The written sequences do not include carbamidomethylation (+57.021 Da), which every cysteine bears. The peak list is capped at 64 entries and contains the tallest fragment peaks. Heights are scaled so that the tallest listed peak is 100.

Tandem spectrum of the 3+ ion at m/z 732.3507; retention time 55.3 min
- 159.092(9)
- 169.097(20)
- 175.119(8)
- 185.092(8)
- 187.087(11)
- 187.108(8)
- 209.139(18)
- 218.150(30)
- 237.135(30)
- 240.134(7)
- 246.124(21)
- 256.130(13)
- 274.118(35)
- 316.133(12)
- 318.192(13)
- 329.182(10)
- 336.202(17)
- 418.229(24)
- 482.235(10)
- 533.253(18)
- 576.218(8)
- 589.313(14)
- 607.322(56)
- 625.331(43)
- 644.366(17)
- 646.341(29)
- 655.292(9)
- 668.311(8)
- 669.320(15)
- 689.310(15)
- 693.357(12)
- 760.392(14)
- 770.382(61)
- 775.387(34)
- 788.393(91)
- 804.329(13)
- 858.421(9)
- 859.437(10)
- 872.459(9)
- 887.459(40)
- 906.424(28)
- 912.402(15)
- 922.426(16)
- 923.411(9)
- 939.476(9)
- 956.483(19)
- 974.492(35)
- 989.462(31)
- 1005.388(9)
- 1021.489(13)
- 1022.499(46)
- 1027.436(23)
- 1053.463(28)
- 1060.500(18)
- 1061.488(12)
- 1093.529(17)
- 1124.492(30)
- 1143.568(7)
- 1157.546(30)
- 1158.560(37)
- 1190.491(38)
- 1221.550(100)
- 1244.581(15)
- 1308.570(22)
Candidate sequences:
#1 HVVTTSYVSPAM[+15.9949]MELDAEAK (confidence 70%)
#2 HVVTTSYVSPAMM[+15.9949]ELDAEAK (confidence 30%)
The peaks do not settle the modification site.
Protein: Saccharopine dehydrogenase [NADP(+), L-glutamate-forming] (SMACR_02595, A0A8S9A061)
Taxon: Sordaria macrospora
Precursor neutral mass: 2194.030 Da
Identified fragments, taking the likeliest candidate: {"PA internal": 169.097, "SP internal": 185.092, "VS internal": 187.108, "a2": 209.139, "y2": 218.150, "b2": 237.135, "SPA internal": 256.130, "PAM[+15.9949] internal": 316.133, "b3-H2O": 318.192, "y3-H2O": 329.182, "b3": 336.202, "y4": 418.229, "y5": 533.253, "PAM[+15.9949]ME internal": 576.218, "b6-H2O": 607.322, "b6": 625.331, "y6": 646.341, "b7-H2O": 770.382, "y7": 775.387, "b7": 788.393, "b8": 887.459, "y8": 906.424, "b9-H2O": 956.483, "b9": 974.492, "y9-CH4SO": 989.462, "y9": 1053.463, "y10-CH4SO": 1060.500, "y10": 1124.492, "y11-CH4SO": 1157.546, "y11": 1221.550, "y12-CH4SO": 1244.581, "y12": 1308.570}

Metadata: The sample was sourced from Sordaria macrospora. Recorded for this sample: strain: R19027 (wild type); genotype: wild type; genome: PRJNA391581; material: mycelium; time: 7 days; medium: BMM liquid medium; method: trypsin digestion, pH 8. The proteins were cleaved with trypsin.